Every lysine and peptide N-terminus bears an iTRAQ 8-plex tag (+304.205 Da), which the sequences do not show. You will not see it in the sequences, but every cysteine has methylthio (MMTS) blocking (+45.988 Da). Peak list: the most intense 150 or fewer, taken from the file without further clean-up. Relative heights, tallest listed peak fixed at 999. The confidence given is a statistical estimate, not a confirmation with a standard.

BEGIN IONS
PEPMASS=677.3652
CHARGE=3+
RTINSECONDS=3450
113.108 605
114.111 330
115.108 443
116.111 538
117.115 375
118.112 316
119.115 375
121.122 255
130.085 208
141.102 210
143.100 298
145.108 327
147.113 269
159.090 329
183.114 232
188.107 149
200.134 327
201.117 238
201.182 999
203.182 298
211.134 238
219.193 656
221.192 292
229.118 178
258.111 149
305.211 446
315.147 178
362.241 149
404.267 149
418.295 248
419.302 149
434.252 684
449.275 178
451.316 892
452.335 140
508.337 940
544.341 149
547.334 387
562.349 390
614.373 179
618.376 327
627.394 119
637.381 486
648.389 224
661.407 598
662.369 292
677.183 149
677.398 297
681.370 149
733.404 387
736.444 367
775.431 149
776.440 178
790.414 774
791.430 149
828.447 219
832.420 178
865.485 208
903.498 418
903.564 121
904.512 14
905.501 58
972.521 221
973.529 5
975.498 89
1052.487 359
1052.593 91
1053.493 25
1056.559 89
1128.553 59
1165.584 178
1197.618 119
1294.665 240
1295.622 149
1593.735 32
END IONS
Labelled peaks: 451.316 is y1 +K, 508.337 is y2 +G, 637.381 is y3 +E, 736.444 is y4 +V, 865.485 is y5 +E, 434.252 is b1 +E, 547.334 is b2 +I, 618.376 is b3 +A, 733.404 is b4 +D, 790.414 is b5 +G, 903.498 is b6 +L, 1052.487 is b7 +C, 1165.584 is b8 +L, 305.211 is cleaved tag, 113.108 is tag reporter, 114.111 is tag reporter, 115.108 is tag reporter, 116.111 is tag reporter, 117.115 is tag reporter, 118.112 is tag reporter, 119.115 is tag reporter, 121.122 is tag reporter, 1053.493 is b7 13C
Top hit: EIADGLCLEVEGK (prob. 99%)
Modified residues: only the fixed ones; Elemental formula: C73[13C]14H148N20[15N]2O28S2; Calculated mass: 2029.0685 Da; Error: +2.6 ppm; Explained intensity: 47%; Bond coverage: 12 of 12; Observed mass: 2029.074 Da

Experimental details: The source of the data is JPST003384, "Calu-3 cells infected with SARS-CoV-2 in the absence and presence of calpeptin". Source organism: Homo sapiens. Conditions of this sample: strain: Calu-3; material: cells. Protein digestion was performed with trypsin. Which instrument? TripleTOF 5600.